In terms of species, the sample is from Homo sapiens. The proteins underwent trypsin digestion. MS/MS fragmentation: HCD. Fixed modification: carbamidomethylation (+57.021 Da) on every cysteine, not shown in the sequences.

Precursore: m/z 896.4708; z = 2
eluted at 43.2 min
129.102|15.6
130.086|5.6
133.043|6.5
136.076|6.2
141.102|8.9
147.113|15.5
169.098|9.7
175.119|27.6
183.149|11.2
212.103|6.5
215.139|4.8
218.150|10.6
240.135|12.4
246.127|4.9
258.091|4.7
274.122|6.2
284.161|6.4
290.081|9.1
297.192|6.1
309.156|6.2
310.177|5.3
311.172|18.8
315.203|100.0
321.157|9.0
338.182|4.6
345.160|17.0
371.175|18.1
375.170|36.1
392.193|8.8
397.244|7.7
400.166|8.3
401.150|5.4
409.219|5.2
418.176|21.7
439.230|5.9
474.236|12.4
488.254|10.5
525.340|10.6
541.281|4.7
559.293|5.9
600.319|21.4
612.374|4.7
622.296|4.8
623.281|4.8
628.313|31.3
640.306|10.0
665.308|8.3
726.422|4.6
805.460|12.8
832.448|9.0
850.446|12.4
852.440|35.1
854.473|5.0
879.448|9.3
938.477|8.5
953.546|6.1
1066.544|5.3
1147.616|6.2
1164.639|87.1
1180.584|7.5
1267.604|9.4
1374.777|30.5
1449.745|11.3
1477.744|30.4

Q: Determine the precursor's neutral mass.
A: Using (m/z − 1.00728) × 2, the mass is 1790.927 Da.

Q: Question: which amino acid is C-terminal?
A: Lysine, i.e. K.

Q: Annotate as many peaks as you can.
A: y1 at 147.11, y2 at 218.15, y3 at 315.20, y5 at 525.34, y6 at 612.37, y7 at 726.42, y8 at 854.47, y9 at 953.55, y11 at 1164.64, y13 at 1374.78, b3 at 418.18, b5 at 628.31, b8 at 938.48, b9 at 1066.54, b10 at 1180.58, b11 at 1267.60, b13 at 1477.74, y1-H2O at 129.10, y1-NH3 at 130.09, y3-H2O at 297.19, y11-NH3 at 1147.62, b2-H2O at 240.14, b3-H2O at 400.17, b3-NH3 at 401.15, a5 at 600.32, a13 at 1449.75, PA-CO internal at 141.10, PA internal at 169.10, PN internal at 212.10, CP internal at 258.09, EC internal at 290.08, PNV internal at 311.17, CPI internal at 371.18, PNVQ internal at 439.23, PNVQNS internal at 640.31, immonium C(cam) at 133.04

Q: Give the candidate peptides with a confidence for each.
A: KECPIPNVQNSPIPAK, probability 99%